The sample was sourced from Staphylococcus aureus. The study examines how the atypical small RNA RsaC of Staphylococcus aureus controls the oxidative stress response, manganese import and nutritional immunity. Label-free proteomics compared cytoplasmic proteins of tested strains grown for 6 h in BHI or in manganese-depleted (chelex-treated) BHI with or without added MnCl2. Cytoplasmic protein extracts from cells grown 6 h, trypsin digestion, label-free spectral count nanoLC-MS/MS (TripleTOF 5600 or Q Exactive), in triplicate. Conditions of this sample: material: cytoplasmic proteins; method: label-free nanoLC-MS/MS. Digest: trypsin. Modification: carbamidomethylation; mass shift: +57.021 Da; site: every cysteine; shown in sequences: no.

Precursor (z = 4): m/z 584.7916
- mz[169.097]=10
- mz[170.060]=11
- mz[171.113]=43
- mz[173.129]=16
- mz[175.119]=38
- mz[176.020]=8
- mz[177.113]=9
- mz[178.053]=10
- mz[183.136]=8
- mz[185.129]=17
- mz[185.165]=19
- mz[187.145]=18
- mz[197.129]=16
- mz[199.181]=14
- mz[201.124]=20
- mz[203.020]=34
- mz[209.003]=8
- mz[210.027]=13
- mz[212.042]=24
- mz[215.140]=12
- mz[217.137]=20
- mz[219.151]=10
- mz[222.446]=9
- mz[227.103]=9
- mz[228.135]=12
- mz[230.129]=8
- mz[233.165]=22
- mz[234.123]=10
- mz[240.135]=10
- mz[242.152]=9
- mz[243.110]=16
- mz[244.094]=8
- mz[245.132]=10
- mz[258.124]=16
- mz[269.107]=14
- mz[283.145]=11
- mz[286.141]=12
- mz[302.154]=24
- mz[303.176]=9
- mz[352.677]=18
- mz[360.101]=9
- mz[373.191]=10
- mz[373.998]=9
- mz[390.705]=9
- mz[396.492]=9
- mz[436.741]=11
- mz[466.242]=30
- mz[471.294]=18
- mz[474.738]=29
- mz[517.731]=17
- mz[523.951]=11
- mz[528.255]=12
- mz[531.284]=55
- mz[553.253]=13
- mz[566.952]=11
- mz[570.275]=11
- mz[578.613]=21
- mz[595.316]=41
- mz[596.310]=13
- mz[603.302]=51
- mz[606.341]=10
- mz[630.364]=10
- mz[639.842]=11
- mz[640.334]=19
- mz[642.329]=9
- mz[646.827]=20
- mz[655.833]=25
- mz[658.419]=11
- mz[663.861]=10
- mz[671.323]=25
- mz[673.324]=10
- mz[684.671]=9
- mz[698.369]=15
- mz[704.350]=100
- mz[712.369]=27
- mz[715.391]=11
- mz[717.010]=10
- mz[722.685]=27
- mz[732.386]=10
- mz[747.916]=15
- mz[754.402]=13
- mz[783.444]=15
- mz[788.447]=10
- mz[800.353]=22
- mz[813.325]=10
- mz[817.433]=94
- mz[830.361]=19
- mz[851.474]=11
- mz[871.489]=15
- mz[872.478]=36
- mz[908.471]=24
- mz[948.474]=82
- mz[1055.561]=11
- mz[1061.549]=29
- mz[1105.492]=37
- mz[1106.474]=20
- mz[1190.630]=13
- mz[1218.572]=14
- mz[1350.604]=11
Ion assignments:
171.113 → b2
175.119 → y1
242.152 → internal GAL
302.154 → y4++
303.176 → y2
352.677 → y5++
373.191 → internal GALM
466.242 → y3
474.738 → y7++
531.284 → y8++
595.316 → y10++
603.302 → y4
684.671 → y17+++
704.350 → y5
722.685 → y18+++
817.433 → y6
948.474 → y7
1061.549 → y8
Proposed peptide: GINQMRGENFGALMITHYQR, firm, 99%
Modified residues: none
Elemental formula: C100H158N32O29S2
Precursor mass error: +2.5 ppm
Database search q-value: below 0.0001
Neutral mass: 2335.137 Da